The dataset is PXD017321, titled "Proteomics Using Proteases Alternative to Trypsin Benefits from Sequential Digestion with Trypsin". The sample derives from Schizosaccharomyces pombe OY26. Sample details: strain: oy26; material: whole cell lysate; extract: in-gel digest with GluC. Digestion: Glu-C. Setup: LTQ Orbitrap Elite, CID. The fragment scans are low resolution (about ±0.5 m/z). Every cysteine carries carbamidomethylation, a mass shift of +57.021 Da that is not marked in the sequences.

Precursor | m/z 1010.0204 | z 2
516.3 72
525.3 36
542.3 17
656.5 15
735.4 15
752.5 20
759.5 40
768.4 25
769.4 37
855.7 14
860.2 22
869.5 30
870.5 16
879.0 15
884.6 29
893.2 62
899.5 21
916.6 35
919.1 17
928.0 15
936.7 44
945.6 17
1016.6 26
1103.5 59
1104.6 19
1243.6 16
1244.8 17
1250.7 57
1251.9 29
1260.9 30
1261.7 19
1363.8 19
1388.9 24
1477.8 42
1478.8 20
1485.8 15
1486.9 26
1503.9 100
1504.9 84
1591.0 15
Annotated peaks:
  516.3 y5
  759.5 y7
  945.6 y8
  1103.5 y10
  1250.7 y11
  1363.8 y12
  1477.8 y13
  1591.0 y14
  860.2 y15^2+
  542.3 b4
  656.5 b5
  769.4 b6
  916.6 b7
  1260.9 b10
  1388.9 b11
  1503.9 b12
  893.2 b15^2+
  936.7 b16^2+
  525.3 b4-17
  752.5 b6-17
  899.5 b7-17
  1243.6 b10-17
  1485.8 b12-18
  1486.9 b12-17
  1104.6 y10 M+1
  1478.8 y13 M+1
  1504.9 b12 M+1
First choice: WNKLNLFTGWKDPALSE
Certainty: very strong, 99%
Modifications: none
Molecular formula: C95H139N23O26
Error: +0.0 ppm
Matched intensity: 78%
Backbone bonds with an ion: 12 of 16
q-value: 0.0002
Protein match: Phosphoglycerate mutase (gpm1, P36623)
Position in protein: 20-36
Residues whose order the peaks leave open: W1-N2, T8-G9, P13-L15